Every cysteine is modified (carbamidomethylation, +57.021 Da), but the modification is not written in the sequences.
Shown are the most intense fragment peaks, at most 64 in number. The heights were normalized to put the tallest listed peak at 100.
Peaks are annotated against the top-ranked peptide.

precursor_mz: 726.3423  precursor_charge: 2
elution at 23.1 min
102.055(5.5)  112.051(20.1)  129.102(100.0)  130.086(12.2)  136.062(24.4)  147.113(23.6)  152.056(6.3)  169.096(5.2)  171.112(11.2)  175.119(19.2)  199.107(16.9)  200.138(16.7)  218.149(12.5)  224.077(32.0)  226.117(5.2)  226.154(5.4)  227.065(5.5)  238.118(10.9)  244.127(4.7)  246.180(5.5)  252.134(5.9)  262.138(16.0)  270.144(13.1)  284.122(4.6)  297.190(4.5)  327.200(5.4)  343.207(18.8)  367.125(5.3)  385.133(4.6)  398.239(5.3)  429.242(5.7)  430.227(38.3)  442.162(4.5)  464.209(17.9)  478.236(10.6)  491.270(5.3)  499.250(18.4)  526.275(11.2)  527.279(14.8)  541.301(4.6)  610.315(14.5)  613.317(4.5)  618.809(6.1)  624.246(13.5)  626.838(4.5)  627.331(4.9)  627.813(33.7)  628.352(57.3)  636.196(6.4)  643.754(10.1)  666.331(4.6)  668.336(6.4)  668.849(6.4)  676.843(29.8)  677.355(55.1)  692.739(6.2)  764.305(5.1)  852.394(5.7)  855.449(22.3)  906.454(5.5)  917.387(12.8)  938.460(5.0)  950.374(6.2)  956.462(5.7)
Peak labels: [(102.055, "immonium E"), (129.102, "y1-H2O"), (130.086, "y1-NH3"), (147.113, "y1"), (171.112, "a2"), (199.107, "b2"), (244.127, "y2-H2O"), (252.134, "b3-H2O"), (262.138, "y2"), (270.144, "b3"), (284.122, "int PAD"), (297.190, "int PAK"), (398.239, "b4"), (430.227, "y4"), (499.250, "y5-H3PO4"), (527.279, "b5"), (677.355, "prec-H3PO4++"), (855.449, "b8"), (956.462, "y9-H3PO4")]
Peptide call: TPAKEEAKS(+79.97)PADK [0.99]
PTMs: phosphorylation on S9 | Elemental formula: C58H99N16O25P | Monoisotopic mass: 1450.6705 Da | Matched intensity: 42% | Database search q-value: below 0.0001 | Measured neutral mass: 1450.670 Da

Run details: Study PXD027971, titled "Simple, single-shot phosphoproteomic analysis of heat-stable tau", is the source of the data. The study's record names Macaca mulatta and Rattus norvegicus. Recorded for this sample: material: dorsolateral prefrontal cortex; time: 28.6 years of age; age group: aged; extract: heat-stable fraction, TiO2 phosphopeptide enrichment. Cleavage enzyme: trypsin. MS/MS acquired on Q Exactive.